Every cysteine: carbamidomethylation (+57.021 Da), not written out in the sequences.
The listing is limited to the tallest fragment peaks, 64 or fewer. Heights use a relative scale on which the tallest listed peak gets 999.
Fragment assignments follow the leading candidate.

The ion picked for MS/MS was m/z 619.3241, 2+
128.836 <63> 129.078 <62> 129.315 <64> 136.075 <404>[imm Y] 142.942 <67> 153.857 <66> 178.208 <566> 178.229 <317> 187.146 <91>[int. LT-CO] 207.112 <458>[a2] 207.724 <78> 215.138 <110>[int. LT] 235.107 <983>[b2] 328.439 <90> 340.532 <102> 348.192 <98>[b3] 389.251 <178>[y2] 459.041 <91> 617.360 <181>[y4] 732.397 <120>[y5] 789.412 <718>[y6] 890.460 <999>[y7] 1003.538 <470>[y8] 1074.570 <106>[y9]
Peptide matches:
1) YALTGDEVK[GG]K, 0.75
2) YALTGDEVKK[GG], 0.20
The site of the modification is ambiguous.
Neutral mass: 1236.634 Da

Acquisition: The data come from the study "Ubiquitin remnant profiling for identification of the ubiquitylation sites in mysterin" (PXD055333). Species of origin: Homo sapiens. Sample details: strain: HEK293T; material: cells; genotype: mysterin RZ finger mutant (H4509A) overexpression; extract: K-ε-GG ubiquitin remnant peptide enrichment. The peptides come from proteins digested with trypsin. MS/MS on Orbitrap Fusion Lumos, fragmentation by HCD.